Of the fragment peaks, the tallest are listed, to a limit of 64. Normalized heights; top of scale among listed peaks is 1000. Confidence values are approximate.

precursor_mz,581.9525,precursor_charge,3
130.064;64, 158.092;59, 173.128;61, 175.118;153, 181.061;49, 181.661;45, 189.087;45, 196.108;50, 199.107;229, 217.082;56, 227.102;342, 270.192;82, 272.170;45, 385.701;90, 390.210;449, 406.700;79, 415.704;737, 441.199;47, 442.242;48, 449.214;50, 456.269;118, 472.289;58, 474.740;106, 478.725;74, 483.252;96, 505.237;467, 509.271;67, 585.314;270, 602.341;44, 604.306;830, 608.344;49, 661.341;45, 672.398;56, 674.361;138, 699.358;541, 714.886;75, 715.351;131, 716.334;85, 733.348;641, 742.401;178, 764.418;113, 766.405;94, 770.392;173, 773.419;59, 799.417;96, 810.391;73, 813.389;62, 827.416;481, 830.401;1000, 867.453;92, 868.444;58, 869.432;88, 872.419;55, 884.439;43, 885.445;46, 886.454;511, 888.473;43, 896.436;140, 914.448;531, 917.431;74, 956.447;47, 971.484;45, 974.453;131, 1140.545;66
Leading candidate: RLWENAGSPEVDTNR (confidence 0.99)
Modified residues: none
Elemental formula: C73H114N24O26
Calculated monoisotopic mass: 1742.8336 Da
Mass error: +1.2 ppm
Intensity explained: 81%
Cleavages seen: 12 of 14
Protein's organism: Mycobacterium tuberculosis
Neutral mass: 1742.836 Da
Order not fixed by the main ion series: R1-L2, T13-N14
Identified fragments: 830.401 = y7, 604.306 = y5, 415.704 = y7^2, 733.348 = y6, 699.358 = b5, 914.448 = b8, 886.454 = a8, 827.416 = b7, 505.237 = y4, 390.210 = y3, 227.102 = internal-PE, 585.314 = b4, 199.107 = internal-PE-CO, 742.401 = a6, 770.392 = b6, 175.118 = y1, 896.436 = b8-H2O, 974.453 = y9, 456.269 = b3, 799.417 = a7, 385.701 = b6^2, 270.192 = b2, 406.700 = y7-H2O^2, 478.725 = y9-H2O^2, 917.431 = y8, 810.391 = b7-NH3, 1140.545 = b10, 158.092 = y1-NH3, 217.082 = internal-DT, 872.419 = precursor^2, 449.214 = b8-NH3^2, 956.447 = y9-H2O, 441.199 = internal-PEVD, 189.087 = internal-DT-CO

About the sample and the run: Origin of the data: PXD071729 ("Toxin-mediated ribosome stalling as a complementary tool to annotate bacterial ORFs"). Source organism: Mycobacterium tuberculosis H37Rv. Digestion of the proteins employed trypsin. Run on Orbitrap Eclipse.